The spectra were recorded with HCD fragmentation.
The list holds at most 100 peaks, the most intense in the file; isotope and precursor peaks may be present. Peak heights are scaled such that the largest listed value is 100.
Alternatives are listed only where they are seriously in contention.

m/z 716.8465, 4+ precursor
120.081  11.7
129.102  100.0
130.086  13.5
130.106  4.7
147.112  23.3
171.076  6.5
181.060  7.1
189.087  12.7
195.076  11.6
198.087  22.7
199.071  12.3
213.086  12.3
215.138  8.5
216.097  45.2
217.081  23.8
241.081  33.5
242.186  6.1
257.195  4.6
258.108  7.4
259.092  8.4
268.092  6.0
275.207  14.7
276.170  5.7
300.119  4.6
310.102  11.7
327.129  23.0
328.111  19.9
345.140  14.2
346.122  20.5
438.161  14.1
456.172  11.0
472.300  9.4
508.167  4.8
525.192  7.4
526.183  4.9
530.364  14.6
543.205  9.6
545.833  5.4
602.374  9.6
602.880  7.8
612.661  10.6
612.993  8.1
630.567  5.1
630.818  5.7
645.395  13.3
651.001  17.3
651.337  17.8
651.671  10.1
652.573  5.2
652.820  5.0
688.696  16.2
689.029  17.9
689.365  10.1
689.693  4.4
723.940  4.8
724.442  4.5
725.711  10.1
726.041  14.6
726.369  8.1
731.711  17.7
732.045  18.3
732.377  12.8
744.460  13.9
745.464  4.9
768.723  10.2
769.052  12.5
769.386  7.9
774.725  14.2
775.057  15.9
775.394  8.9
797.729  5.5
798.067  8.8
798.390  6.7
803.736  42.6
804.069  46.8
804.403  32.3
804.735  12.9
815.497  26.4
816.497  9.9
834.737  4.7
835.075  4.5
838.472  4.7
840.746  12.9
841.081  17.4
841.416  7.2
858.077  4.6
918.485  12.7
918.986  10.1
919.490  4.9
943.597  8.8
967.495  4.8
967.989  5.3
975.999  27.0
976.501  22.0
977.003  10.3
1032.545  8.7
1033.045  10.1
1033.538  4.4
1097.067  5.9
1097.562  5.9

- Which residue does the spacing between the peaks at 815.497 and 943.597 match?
  The difference is 128.100, which corresponds to lysine (K), residue mass 128.095.

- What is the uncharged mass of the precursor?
  With 1.00728 as the proton mass, (m/z − 1.00728) × 4 = 2863.357 Da.

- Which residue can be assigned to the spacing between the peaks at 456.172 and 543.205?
  A difference of 87.033 is observed; it matches serine (S), residue mass 87.032.

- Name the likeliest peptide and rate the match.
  {"[Gln->pyro-Glu]-QESQSEEIDC[Carbamidomethyl]NDKDLFKAVDAALKK": 0.99}

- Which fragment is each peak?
  120.08  Imm-F
129.10  y1-H2O
130.09  y1-NH3
130.11  y1-H2O 13C
147.11  y1
189.09  internal ES-CO
198.09  internal SQ-H2O
199.07  internal ES-H2O
213.09  a2
216.10  internal SQ
217.08  internal ES
241.08  b2
242.19  internal LK
257.20  y2-H2O
258.11  internal DAA
259.09  internal EE
275.21  y2
276.17  internal FK
300.12  a3
310.10  b3-H2O
327.13  internal ESQ-H2O
328.11  b3
345.14  internal ESQ
346.12  internal SEE
438.16  b4-H2O
456.17  b4
472.30  y9++
525.19  b5-H2O
530.36  y5
543.21  b5
545.83  y10++
602.37  y11++
602.88  y11++ 13C
612.66  y16+++
612.99  y16+++ 13C
645.40  y6
651.00  y17+++
651.34  y17+++ 13C
651.67  y17+++ 13C2
688.70  y18+++
689.03  y18+++ 13C
689.37  y18+++ 13C2
689.69  y18+++ 13C3
723.94  y13++
724.44  y13++ 13C
731.71  y19+++
732.05  y19+++ 13C
732.38  y19+++ 13C2
744.46  y7
745.46  y7 13C
774.73  y20+++
775.06  y20+++ 13C
775.39  y20+++ 13C2
803.74  y21+++
804.07  y21+++ 13C
804.40  y21+++ 13C2
804.74  y21+++ 13C3
815.50  y8
816.50  y8 13C
838.47  y15++
918.49  y16++
918.99  y16++ 13C
919.49  y16++ 13C2
943.60  y9
976.00  y17++
976.50  y17++ 13C
977.00  y17++ 13C2
1032.55  y18++
1033.05  y18++ 13C
1033.54  y18++ 13C2
1097.07  y19++
1097.56  y19++ 13C

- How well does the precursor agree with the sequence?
  From the calculated m/z, 716.8459, an error of +0.8 ppm follows.

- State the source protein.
  Kininogen-1 (KNG1, P01042), residues 19 to 43.

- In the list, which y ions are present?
  y1, y2, y5, y6, y7, y8, y9, y10, y11, y13, y15, y16, y17, y18, y19, y20 and y21.

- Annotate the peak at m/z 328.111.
  m/z 328.111 corresponds to b3, i.e. the first 3 residues (QES), charge 1+.